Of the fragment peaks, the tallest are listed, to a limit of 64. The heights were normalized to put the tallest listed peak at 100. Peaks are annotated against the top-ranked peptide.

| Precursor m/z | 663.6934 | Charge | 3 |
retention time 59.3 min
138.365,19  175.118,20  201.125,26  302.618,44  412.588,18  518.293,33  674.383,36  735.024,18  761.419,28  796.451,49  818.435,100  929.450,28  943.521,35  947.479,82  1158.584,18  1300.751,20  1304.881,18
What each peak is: 175.118 (y1), 201.125 (a2), 518.293 (y4), 674.383 (y6), 761.419 (y7), 796.451 (b8), 818.435 (y8), 943.521 (b9), 947.479 (y9)
Peptide call: VEKPSALAFVEGSGVEITR
Est. probability: 90%
Other possibilities: none
Elemental formula: C88H145N23O29 | Precursor error: +0.3 ppm | Explained intensity: 69% | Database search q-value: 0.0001 | Species: Aspergillus brasiliensis | Precursor neutral mass: 1988.058 Da | Residues the ladder does not order: V1-A8, G14-V15, E16-T18

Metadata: Derived from Aspergillus brasiliensis CBS 101740. Experimental condition: strain: CBS 101740; material: conidia; treatment: untreated control; dose: 0 J/cm2. The digest was prepared with trypsin. MS used: Q Exactive HF.